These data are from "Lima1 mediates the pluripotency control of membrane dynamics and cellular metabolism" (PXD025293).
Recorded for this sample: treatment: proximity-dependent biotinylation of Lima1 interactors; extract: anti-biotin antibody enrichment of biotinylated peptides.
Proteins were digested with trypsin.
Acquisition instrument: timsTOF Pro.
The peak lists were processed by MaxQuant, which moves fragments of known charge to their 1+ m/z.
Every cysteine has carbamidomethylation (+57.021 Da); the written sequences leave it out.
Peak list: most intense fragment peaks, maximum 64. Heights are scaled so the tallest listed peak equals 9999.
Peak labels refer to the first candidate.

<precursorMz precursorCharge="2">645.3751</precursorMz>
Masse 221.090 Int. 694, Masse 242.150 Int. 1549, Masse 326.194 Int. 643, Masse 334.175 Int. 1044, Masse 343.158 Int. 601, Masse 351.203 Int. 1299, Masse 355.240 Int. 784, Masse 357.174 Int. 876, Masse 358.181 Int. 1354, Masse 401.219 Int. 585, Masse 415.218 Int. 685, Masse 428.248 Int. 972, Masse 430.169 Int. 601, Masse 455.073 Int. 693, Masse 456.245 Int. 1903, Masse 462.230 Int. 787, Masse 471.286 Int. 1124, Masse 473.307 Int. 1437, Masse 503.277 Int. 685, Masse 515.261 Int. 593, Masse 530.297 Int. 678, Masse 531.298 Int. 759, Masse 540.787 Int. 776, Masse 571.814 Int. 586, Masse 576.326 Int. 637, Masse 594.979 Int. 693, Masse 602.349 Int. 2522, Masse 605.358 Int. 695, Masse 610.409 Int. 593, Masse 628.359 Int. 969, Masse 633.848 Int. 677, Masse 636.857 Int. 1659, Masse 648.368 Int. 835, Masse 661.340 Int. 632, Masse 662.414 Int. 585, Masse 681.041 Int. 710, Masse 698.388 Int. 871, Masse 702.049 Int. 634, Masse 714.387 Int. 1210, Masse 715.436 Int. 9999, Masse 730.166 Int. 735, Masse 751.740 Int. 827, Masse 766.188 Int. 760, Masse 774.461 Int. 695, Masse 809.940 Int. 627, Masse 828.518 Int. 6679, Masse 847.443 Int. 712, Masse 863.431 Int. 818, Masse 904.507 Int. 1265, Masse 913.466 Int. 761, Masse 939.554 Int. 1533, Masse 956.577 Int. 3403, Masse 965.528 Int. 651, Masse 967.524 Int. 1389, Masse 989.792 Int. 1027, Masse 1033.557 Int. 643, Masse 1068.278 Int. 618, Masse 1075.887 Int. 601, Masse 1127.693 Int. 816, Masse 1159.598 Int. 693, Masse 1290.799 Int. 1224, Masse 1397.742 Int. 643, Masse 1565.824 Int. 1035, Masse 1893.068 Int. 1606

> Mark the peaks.
473.307 is y4, 602.349 is y5 +E, 715.436 is y6 +L, 828.518 is y7 +I, 956.577 is y8 +Q, 221.090 is b2 +YG, 334.175 is b3 +L, 462.230 is b4 +Q, 939.554 is y8-NH3, 913.466 is b8-H2O, 636.857 is prec-NH3 2+, 242.150 is internal LQ, 343.158 is internal ENV, 357.174 is internal LEN, 456.245 is internal LENV

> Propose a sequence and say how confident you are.
  YGLQILENVIK, high

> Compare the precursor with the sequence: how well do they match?
Computed m/z 645.3768, giving -2.7 ppm error.

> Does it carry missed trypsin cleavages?
No.

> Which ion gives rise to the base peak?
At m/z 715.436: y6, corresponding to the last 6 residues (LENVIK), charge 1+.

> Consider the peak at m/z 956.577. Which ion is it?
m/z 956.577 is y8: the last 8 residues (QILENVIK), charge 1+.